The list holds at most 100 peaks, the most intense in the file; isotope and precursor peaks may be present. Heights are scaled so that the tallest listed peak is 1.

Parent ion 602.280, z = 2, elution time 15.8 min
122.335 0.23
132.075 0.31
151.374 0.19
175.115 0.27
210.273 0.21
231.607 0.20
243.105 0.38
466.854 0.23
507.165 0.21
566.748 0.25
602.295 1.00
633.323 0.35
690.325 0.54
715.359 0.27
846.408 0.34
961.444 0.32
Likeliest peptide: NQDGVMQAANR
Probability: 0.60
Not ruled out: another sequence or form - 0.40
Annotated peaks:
- b2, 243.105
- y6, 690.325
- y9, 961.444

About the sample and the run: Species: Arabidopsis thaliana. Proteins were digested with trypsin. Acquisition details: instrument Orbitrap Exploris 480, fragmentation HCD.